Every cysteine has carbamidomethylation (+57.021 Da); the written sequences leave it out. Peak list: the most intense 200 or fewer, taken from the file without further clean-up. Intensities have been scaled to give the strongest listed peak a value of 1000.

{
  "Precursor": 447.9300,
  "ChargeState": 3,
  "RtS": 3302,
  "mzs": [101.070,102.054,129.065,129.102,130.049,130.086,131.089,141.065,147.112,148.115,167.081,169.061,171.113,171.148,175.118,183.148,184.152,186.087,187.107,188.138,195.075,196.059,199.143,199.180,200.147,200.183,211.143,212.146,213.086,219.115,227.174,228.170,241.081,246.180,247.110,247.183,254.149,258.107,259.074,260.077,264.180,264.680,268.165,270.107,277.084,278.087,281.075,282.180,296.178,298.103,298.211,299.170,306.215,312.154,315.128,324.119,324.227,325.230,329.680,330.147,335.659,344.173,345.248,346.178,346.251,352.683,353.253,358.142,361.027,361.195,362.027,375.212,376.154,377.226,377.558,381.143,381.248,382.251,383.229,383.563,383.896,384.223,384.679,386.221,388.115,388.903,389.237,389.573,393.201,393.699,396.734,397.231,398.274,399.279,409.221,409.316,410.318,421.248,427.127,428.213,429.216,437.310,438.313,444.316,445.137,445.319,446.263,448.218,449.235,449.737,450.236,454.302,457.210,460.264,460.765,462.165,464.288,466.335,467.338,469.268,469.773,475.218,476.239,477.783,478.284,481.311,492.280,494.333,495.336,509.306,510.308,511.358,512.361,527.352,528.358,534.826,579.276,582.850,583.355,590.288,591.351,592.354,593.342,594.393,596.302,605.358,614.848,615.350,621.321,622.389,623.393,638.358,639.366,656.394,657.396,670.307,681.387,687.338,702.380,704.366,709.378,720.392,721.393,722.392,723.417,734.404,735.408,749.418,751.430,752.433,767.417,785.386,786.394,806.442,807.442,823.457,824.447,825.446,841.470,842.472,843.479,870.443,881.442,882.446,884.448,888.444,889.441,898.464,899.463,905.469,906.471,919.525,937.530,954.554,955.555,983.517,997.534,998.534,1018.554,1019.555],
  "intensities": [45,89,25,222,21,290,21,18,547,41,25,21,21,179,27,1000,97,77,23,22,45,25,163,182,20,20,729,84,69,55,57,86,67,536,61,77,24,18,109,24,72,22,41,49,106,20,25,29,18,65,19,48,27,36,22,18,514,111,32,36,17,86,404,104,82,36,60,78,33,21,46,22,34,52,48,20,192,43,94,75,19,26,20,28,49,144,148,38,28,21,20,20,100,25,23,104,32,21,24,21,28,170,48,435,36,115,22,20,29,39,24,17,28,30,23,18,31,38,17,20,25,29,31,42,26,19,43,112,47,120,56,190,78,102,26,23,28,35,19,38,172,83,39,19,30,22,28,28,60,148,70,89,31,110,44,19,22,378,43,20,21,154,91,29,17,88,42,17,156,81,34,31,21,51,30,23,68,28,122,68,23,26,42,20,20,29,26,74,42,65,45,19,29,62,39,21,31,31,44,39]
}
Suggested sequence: IPLLGQEM[Oxidation]VVVK
Confidence: 99%
Bonds covered: 11 of 11
Species: Methanococcus maripaludis
Neutral mass: 1340.768 Da
Order not fixed by the main ion series: none
Peaks accounted for:
- 147.112: y1
- 246.180: y2
- 345.248: y3
- 444.316: y4
- 591.351: y5
- 296.178: y5^2
- 720.392: y6
- 905.469: y8
- 1018.554: y9
- 614.848: y11^2
- 211.143: b2
- 324.227: b3
- 437.310: b4
- 494.333: b5
- 622.389: b6
- 751.430: b7
- 898.464: b8
- 997.534: b9
- 129.102: y1-H2O
- 130.086: y1-NH3
- 228.170: y2-H2O
- 527.352: y5-CH4SO
- 264.180: y5-CH4SO^2
- 656.394: y6-CH4SO
- 702.380: y6-H2O
- 841.470: y8-CH4SO
- 888.444: y8-NH3
- 954.554: y9-CH4SO
- 582.850: y11-CH4SO^2
- 306.215: b3-H2O
- 605.358: b6-NH3
- 734.404: b7-NH3
- 881.442: b8-NH3
- 183.148: a2
- 409.316: a4
- 466.335: a5
- 594.393: a6
- 171.113: int LG
- 171.148: int VV-CO
- 186.087: int GQ
- 199.143: int VV
- 199.180: int LL-CO
- 219.115: int M[Oxidation]V-CO
- 227.174: int LL
- 247.110: int M[Oxidation]V
- 258.107: int QE
- 259.074: int EM[Oxidation]-H2O
- 277.084: int EM[Oxidation]
- 298.211: int VVV
- 299.170: int LGQ
- 315.128: int GQE
- 346.178: int M[Oxidation]VV
- 358.142: int EM[Oxidation]V-H2O
- 376.154: int EM[Oxidation]V
- 381.248: int PLLG
- 428.213: int LGQE
- 462.165: int GQEM[Oxidation]
- 475.218: int EM[Oxidation]VV
- 509.306: int PLLGQ
- 101.070: Imm-Q
- 102.054: Imm-E
- 131.089: y1-NH3 M+1
- 148.115: y1 M+1
- 184.152: a2 M+1
- 200.147: int VV M+1
- 200.183: int LL-CO M+1
- 212.146: b2 M+1
- 247.183: y2 M+1
- 260.077: int EM[Oxidation]-H2O M+1
- 264.680: y5-CH4SO^2 M+1
- 278.087: int EM[Oxidation] M+1
- 325.230: b3 M+1
- 346.251: y3 M+1
- 382.251: int PLLG M+1
- 410.318: a4 M+1
- 438.313: b4 M+1
- 445.319: y4 M+1
- 467.338: a5 M+1
- 495.336: b5 M+1
- 510.308: int PLLGQ M+1
- 528.358: y5-CH4SO M+1
- 583.355: y11-CH4SO^2 M+1
- 592.354: y5 M+1
- 615.350: y11^2 M+1
- 623.393: b6 M+1
- 657.396: y6-CH4SO M+1
- 721.393: y6 M+1
- 722.392: y6 M+2
- 735.408: b7-NH3 M+1
- 752.433: b7 M+1
- 842.472: y8-CH4SO M+1
- 843.479: y8-CH4SO M+2
- 882.446: b8-NH3 M+1
- 889.441: y8-NH3 M+1
- 899.463: b8 M+1
- 906.471: y8 M+1
- 955.555: y9-CH4SO M+1
- 998.534: b9 M+1
- 1019.555: y9 M+1

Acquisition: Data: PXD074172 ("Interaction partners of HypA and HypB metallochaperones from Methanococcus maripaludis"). The analysed material came from Methanococcus maripaludis. Experimental condition: material: Strep-Tactin affinity-purified protein complexes. Proteins were digested with trypsin. The peptides were measured on Orbitrap Fusion Lumos.